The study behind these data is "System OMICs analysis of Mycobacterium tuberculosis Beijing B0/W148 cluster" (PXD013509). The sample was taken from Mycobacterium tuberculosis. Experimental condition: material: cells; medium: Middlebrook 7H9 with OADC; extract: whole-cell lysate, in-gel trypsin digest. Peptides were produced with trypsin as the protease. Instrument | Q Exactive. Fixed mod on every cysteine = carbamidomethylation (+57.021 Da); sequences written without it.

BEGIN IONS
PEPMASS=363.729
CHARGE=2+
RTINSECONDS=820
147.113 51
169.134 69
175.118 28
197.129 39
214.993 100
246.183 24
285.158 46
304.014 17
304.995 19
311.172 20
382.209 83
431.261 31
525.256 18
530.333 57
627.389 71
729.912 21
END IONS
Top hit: VPVNAVK, probability 0.99
Share of listed intensity explained: 71%; Backbone bonds with an ion: 5 of 6; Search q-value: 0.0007; From protein: Succinate--CoA ligase [ADP-forming] subunit beta (sucC, P9WGC5); Position in protein: 139-145; Stretches of unproven order: N4-A5
Interpreted peaks: 382.209 = int. PVNA; 627.389 = y6; 169.134 = a2; 530.333 = y5; 147.113 = y1; 285.158 = int. VNA; 197.129 = b2; 431.261 = y4; 246.183 = y2; 311.172 = int. PVN